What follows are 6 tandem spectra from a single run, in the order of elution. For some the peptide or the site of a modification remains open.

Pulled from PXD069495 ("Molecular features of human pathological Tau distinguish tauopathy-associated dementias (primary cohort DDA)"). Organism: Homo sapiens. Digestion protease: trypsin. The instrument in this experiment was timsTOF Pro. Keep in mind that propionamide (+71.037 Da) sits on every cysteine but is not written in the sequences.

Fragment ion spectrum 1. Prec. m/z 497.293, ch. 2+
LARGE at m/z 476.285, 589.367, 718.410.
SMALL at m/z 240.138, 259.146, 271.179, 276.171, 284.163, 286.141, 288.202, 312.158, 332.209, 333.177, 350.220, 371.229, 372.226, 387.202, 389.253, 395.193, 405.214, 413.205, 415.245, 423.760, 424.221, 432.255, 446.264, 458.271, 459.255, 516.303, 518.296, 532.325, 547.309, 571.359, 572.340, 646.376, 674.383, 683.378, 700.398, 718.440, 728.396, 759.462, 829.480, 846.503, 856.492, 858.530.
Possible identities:
  FKELSTLR: 90%
What each peak is:
  288.202 y2+
  389.253 y3+
  476.285 y4+
  589.367 y5+
  718.410 y6+
  846.503 y7+
  423.760 y7++
  276.171 b2+
  405.214 b3+
  518.296 b4+
  271.179 y2-NH3+
  372.226 y3-NH3+
  458.271 y4-H2O+
  459.255 y4-NH3+
  571.359 y5-H2O+
  572.340 y5-NH3+
  700.398 y6-H2O+
  829.480 y7-NH3+
  415.245 y7-NH3++
  259.146 b2-NH3+
  387.202 b3-H2O+
  371.229 int KEL

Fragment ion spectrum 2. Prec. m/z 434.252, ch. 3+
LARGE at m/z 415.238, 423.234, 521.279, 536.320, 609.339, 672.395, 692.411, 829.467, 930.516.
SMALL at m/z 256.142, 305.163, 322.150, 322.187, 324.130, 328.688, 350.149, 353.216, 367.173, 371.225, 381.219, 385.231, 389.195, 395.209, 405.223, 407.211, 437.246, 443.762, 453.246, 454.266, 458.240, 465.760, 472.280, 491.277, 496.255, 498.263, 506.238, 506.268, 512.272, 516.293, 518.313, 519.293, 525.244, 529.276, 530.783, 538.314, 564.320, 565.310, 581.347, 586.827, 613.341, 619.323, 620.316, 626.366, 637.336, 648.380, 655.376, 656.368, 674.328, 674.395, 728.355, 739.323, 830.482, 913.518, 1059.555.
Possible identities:
  KIETHK[+27.9949]LTFR: 90%
What each peak is:
  322.187 y2+
  423.234 y3+
  536.320 y4+
  692.411 y5+
  829.467 y6+
  415.238 y6++
  930.516 y7+
  465.760 y7++
  1059.555 y8+
  586.827 y9++
  371.225 b3+
  472.280 b4+
  609.339 b5+
  305.163 y2-NH3+
  405.223 y3-H2O+
  518.313 y4-H2O+
  519.293 y4-NH3+
  674.395 y5-H2O+
  521.279 y8-H2O++
  353.216 b3-H2O+
  454.266 b4-H2O+

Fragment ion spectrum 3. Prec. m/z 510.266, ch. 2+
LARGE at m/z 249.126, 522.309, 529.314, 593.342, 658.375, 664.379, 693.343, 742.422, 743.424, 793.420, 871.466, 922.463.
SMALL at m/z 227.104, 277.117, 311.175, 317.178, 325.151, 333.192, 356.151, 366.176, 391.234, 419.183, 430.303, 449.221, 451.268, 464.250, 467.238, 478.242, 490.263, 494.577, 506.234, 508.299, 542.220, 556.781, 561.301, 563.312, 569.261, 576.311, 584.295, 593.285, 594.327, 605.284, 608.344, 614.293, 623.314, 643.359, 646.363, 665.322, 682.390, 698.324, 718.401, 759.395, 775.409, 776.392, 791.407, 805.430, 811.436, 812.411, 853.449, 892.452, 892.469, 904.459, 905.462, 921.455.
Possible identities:
  PEEAAALYR: 99%
What each peak is:
  451.268 y3+
  522.309 y4+
  593.342 y5+
  664.379 y6+
  793.420 y7+
  922.463 y8+
  227.104 b2+
  356.151 b3+
  569.261 b6+
  576.311 y5-NH3+
  775.409 y7-H2O+
  776.392 y7-NH3+
  904.459 y8-H2O+
  905.462 y8-H2O+ isotope

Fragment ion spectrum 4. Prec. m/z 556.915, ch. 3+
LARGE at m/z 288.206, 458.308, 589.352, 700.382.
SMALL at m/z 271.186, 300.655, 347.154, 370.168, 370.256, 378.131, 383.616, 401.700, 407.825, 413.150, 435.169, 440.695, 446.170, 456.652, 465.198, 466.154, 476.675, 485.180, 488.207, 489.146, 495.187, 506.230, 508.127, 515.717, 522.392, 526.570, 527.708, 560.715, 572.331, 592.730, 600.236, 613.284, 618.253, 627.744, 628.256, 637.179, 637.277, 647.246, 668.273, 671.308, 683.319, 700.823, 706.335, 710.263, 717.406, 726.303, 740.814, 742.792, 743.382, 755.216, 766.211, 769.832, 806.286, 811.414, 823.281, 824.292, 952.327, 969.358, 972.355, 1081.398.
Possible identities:
  IMGIPEEEQMGLLR plus an iron(III) ion in place of three protons (+52.911 Da), site not determined: 40%
What each peak is:
  288.206 y2+
  458.308 y4+
  589.352 y5+
  717.406 y6+
  627.744 y10++
  823.281 b7+
  952.327 b8+
  572.331 y5-NH3+
  700.382 y6-NH3+
  446.170 int EQMG

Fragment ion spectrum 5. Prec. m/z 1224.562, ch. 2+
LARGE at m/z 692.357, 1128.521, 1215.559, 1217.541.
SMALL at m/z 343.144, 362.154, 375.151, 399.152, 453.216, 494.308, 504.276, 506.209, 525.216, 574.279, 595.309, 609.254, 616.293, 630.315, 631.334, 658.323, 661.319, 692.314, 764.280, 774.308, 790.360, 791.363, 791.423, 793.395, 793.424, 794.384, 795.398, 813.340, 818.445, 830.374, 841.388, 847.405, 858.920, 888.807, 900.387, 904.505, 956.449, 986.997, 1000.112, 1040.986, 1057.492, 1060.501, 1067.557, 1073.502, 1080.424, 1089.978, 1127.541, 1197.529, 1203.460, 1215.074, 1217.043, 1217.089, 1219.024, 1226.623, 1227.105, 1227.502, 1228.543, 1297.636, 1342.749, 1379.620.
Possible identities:
  GSSTLQSEGSNSDMYLVPAAMFR: 90%
What each peak is:
  595.309 y5+
  692.357 y6+
  791.423 y7+
  904.505 y8+
  1067.557 y9+
  574.279 b6+
  661.319 b7+
  790.360 b8+
  692.314 y12-NH3++
  1215.559 precursor-H2O++
  791.363 b8+ isotope

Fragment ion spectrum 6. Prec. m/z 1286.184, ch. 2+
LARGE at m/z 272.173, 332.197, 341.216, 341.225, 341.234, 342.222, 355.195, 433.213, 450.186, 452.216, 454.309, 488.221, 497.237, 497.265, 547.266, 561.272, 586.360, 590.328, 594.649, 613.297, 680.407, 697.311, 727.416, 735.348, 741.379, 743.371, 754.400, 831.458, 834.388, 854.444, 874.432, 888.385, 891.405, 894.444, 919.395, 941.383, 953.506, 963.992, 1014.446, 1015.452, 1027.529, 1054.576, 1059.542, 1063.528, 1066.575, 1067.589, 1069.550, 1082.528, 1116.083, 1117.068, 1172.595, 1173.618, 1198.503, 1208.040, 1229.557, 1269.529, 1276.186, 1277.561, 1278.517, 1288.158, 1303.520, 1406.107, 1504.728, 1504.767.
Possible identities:
  VQILPECVLPSTMSAVQLESLNK via the M+1 peak: 35%
What each peak is:
  831.458 y7+
  1504.767 y14+
  341.216 b3+
  454.309 b4+
  680.407 b6+
  854.444 b7+
  953.506 b8+
  1066.575 b9+